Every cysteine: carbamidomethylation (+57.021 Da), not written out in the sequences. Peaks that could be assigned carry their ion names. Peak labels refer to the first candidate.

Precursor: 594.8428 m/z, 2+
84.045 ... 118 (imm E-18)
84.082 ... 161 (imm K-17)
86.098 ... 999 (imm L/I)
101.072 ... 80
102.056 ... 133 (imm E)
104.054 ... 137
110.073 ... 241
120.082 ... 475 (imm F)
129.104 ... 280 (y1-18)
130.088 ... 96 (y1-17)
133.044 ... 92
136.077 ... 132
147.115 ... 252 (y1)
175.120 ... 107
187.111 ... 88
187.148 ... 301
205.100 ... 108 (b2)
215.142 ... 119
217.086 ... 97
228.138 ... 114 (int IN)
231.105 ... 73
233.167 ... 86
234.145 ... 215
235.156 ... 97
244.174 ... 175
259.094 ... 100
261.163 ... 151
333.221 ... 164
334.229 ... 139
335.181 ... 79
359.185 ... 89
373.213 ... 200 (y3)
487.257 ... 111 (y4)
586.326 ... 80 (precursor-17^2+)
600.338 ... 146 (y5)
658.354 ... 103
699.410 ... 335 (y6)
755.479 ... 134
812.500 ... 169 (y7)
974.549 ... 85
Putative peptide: FGTAIVINPEK, 99%
Modifications: none
Formula: C55H89N13O16
Precursor mass error: +13.5 ppm
Intensity explained: 55%
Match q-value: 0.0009
Protein match: Cullin-4A (CUL4A, Q13619)
Location: 347-357
Neutral mass: 1187.671 Da
Cleavage: one end was not made by the enzyme
Residues the ladder does not order: F1-G2, T3-A4, P9-E10

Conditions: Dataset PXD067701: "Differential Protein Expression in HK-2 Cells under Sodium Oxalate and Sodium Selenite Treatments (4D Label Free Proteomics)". Sample organism: Homo sapiens. The protease used was trypsin. The instrument in this experiment was Q Exactive; ions were fragmented by HCD.